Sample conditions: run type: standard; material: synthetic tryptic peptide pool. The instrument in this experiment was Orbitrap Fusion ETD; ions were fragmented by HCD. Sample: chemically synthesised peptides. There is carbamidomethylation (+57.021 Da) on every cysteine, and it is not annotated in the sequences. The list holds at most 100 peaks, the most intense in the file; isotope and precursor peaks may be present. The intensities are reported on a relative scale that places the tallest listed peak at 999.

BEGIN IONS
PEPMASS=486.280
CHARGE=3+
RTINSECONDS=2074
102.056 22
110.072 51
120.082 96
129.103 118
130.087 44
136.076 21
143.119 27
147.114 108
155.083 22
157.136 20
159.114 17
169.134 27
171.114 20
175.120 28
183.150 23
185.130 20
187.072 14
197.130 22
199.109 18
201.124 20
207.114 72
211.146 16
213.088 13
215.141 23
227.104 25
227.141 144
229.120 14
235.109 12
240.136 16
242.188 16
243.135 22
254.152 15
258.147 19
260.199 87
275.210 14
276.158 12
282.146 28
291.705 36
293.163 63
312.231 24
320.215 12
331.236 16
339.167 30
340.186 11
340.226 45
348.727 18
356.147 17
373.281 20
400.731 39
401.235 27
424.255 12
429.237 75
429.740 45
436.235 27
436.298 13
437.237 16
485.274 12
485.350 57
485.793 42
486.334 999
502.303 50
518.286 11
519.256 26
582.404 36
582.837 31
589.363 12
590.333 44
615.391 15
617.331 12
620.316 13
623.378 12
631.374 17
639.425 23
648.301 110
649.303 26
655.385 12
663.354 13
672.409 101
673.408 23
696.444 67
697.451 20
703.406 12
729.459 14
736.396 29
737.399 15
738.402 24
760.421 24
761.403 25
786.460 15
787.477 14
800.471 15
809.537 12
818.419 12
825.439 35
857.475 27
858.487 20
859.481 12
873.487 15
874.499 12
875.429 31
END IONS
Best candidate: [+42.0106]-LHPEELGGPPLKK, 70%
Peak annotations: 102.056 = immonium E, 110.072 = immonium H, 129.103 = y1-H2O, 130.087 = y1-NH3, 147.114 = y1, 275.210 = y2, 291.705 = y5 2+, 293.163 = b2, 320.215 = y6 2+, 348.727 = y7 2+, 356.147 = internal PEE, 436.298 = internal PPLK, 519.256 = b4, 582.404 = y5, 582.837 = y11 2+, 620.316 = a5, 639.425 = y6, 648.301 = b5, 649.303 = b5 isotope, 696.444 = y7, 697.451 = y7 isotope, 809.537 = y8, 818.419 = b7, 875.429 = b8